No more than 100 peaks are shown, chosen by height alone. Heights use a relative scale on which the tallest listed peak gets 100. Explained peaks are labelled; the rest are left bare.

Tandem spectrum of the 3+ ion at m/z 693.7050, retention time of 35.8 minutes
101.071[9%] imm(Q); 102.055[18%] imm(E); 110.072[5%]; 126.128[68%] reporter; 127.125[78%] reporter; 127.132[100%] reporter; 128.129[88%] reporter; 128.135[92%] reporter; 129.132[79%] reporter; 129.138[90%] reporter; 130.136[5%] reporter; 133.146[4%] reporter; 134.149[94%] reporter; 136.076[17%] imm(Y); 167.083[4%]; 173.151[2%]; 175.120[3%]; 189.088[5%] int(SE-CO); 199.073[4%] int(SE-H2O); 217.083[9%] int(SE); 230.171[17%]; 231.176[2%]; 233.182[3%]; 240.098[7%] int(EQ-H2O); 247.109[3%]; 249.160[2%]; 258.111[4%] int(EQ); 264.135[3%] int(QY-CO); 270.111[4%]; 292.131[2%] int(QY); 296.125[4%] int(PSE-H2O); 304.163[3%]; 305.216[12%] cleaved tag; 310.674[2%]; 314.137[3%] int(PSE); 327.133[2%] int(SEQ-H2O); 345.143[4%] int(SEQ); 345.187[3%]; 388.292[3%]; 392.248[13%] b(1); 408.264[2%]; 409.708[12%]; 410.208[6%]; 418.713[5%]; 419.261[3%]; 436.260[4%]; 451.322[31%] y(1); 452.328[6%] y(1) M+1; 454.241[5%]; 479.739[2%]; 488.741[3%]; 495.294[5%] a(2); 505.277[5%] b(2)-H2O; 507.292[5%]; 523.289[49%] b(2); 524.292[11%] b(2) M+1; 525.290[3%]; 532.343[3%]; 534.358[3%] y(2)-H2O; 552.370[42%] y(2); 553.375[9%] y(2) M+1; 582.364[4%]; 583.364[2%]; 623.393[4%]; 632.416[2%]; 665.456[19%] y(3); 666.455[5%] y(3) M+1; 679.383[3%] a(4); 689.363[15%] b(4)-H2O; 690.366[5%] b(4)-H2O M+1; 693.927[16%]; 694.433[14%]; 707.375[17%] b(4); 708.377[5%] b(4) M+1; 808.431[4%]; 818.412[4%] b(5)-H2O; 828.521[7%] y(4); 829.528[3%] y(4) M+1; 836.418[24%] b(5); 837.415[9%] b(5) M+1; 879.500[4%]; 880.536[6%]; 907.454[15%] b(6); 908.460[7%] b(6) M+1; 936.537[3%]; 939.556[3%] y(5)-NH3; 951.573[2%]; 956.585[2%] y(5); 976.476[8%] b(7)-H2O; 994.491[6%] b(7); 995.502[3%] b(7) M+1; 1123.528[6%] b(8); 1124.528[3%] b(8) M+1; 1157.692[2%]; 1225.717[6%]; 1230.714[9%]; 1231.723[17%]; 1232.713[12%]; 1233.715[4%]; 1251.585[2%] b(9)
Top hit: (+304.21)-SMPSEASEQYLTK(+304.21), probability 99%
Modified residues: a TMTpro tag on the N-terminus and a TMTpro tag on K13
Calculated mass: 2078.0851 Da
Mass error: +3.9 ppm
Bonds covered: 11 of 12
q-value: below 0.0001

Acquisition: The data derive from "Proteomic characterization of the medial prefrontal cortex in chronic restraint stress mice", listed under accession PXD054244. The biological material was derived from Mus musculus. Sample details: material: medial prefrontal cortex. Cleavage enzyme: trypsin. Measured on Orbitrap Fusion Lumos.